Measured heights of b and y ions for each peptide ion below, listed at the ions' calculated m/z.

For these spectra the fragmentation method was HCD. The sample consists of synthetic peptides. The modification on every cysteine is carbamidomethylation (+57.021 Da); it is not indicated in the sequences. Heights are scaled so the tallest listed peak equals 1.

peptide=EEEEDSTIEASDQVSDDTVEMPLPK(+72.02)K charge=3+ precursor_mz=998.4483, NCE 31
147.113 0.13 = y1
259.092 0.16 = b2
327.713 0.04 = y5^2+
347.229 0.12 = y2
388.135 0.08 = b3
444.282 1.00 = y3
517.178 0.02 = b4
557.366 0.05 = y4
632.205 0.03 = b5
654.419 0.38 = y5
719.237 0.03 = b6
765.890 0.01 = y13^2+
785.459 0.17 = y6
820.284 0.06 = b7
914.502 0.23 = y7
933.368 0.03 = b8
1013.570 0.08 = y8
1030.988 0.01 = y18^2+
1062.411 0.07 = b9
1087.530 0.01 = y19^2+
1114.618 0.06 = y9
1133.448 0.03 = b10
1229.645 0.02 = y10
1344.672 0.03 = y11
1431.704 0.11 = y12
1530.772 0.03 = y13
1562.634 0.01 = b14
1658.831 0.01 = y14

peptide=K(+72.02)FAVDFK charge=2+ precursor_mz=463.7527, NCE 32
147.113 0.72 = y1
290.160 0.01 = y5^2+
294.181 1.00 = y2
317.166 0.01 = b5^2+
348.192 0.37 = b2
363.695 0.01 = y6^2+
409.208 0.26 = y3
419.229 0.33 = b3
508.277 0.15 = y4
518.297 0.01 = b4
579.314 0.61 = y5
633.324 0.18 = b5
726.382 0.51 = y6
780.393 0.03 = b6

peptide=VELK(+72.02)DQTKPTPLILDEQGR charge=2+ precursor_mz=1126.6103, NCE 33
175.119 0.10 = y1
229.118 0.10 = b2
232.140 0.02 = y2
342.202 0.07 = b3
360.199 0.06 = y3
489.242 0.18 = y4
542.318 0.04 = b4
604.269 0.05 = y5
657.345 0.03 = b5
717.353 0.06 = y6
798.441 0.02 = y14^2+
830.437 0.03 = y7
855.955 0.03 = y15^2+
886.452 0.04 = b7
956.013 0.03 = y16^2+
1012.555 0.06 = y17^2+
1040.573 0.18 = y9
1077.076 0.02 = y18^2+
1111.599 0.02 = b9
1141.621 0.03 = y10
1238.674 1.00 = y11
1366.769 0.14 = y12
1467.817 0.11 = y13
1595.875 0.03 = y14
1710.902 0.07 = y15
1763.979 0.03 = b15

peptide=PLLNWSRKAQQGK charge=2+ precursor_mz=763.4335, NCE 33
147.113 0.49 = y1
204.134 0.50 = y2
211.144 0.26 = b2
324.228 0.24 = b3
332.193 0.47 = y3
460.251 0.37 = y4
531.289 0.10 = y5
659.383 1.00 = y6

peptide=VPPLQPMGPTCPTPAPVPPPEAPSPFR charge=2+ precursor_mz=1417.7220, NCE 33
175.119 0.04 = y1
197.128 0.10 = b2
294.181 0.06 = b3
407.265 0.07 = b4
535.324 0.20 = b5
603.325 0.11 = y5
674.362 0.14 = y6
820.439 0.06 = b8
900.457 0.07 = y8
997.510 0.08 = y9
1094.563 1.00 = y10
1150.564 0.20 = y22^2+
1178.570 0.08 = b11
1290.684 0.16 = y12
1368.188 0.31 = y26^2+
1458.774 0.24 = y14
1559.822 0.05 = y15
1641.813 0.05 = b16
1656.874 0.16 = y16

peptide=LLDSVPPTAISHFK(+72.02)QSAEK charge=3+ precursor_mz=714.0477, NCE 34
147.113 0.09 = y1
227.175 0.19 = b2
276.155 0.04 = y2
342.202 0.11 = b3
347.193 0.03 = y3
429.234 0.06 = b4
434.225 0.07 = y4
562.283 0.02 = y5
659.344 0.02 = y11^2+
709.867 0.02 = y12^2+
758.394 0.19 = y13^2+
762.399 0.04 = y6
806.920 1.00 = y14^2+
856.454 0.02 = y15^2+
909.468 0.07 = y7
1046.526 0.05 = y8
1133.559 0.13 = y9
1246.643 0.04 = y10
1317.680 0.03 = y11
1418.727 0.05 = y12
1515.780 0.08 = y13
1612.833 0.04 = y14

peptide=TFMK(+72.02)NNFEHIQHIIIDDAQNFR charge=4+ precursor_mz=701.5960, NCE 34
175.119 0.43 = y1
249.123 0.35 = b2
322.187 0.06 = y2
436.230 0.12 = y3
564.289 0.11 = y4
580.280 0.07 = b4
635.326 0.44 = y5
742.035 0.10 = y18^3+
750.353 0.50 = y6
800.372 0.17 = b12^2+
865.380 0.67 = y7
978.464 1.00 = y8
1091.548 0.73 = y9
1112.548 0.15 = y18^2+
1204.632 0.18 = y10
1341.691 0.07 = y11
1462.678 0.11 = b11

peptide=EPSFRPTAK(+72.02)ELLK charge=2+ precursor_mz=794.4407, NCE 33
147.113 0.51 = y1
227.103 0.03 = b2
260.197 0.42 = y2
373.281 0.17 = y3
502.324 0.08 = y4
543.783 0.14 = b9^2+
608.304 0.22 = b10^2+
617.304 0.08 = b5
664.846 0.12 = b11^2+
681.393 0.05 = y11^2+
729.919 1.00 = y12^2+
886.442 0.14 = b8
971.577 0.14 = y8
1086.558 0.25 = b9
1215.600 0.71 = b10
1328.684 0.46 = b11
1441.769 0.26 = b12